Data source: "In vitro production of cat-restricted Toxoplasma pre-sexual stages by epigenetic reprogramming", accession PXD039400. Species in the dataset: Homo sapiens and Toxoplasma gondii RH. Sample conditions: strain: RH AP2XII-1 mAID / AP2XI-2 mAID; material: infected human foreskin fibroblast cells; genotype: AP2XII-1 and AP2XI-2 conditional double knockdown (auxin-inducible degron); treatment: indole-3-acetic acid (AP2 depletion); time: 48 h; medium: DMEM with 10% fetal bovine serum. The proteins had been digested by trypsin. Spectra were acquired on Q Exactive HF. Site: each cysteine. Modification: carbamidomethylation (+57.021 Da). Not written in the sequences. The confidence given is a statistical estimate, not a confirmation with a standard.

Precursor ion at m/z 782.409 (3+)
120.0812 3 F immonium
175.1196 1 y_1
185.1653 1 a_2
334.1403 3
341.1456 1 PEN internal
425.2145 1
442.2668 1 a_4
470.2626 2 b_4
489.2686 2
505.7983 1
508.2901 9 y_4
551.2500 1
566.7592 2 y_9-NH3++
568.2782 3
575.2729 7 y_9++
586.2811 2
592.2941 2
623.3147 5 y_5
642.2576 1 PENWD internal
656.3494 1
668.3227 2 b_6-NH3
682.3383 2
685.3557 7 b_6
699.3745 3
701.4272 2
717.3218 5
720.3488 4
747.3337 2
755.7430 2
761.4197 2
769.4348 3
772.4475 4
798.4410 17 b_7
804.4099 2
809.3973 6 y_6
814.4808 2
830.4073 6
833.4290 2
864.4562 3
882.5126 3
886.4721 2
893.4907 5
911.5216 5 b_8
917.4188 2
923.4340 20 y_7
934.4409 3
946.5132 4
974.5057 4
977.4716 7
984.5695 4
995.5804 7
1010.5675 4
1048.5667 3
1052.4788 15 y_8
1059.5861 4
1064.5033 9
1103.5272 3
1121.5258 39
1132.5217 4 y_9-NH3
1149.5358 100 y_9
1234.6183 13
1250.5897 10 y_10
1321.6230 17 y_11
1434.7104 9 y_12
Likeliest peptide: LVEQSQLILATPENWDFVSR
Certainty: 99%
Could also be: none
PTMs: none | Chemical formula: C106H165N27O33 | Explained intensity: 58% | Cleavages seen: 13 of 19 | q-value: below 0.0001 | Protein match: Putative activating signal cointegrator 1 complex subunit 3 family 1 ASCC3L1 (BN1205_063760, A0A125YK31) | Protein positions: 1474-1493 | Taxon: Toxoplasma gondii | Precursor neutral mass: 2344.205 Da | Order not fixed by the main ion series: L1-Q4, S5-Q6, F17-S19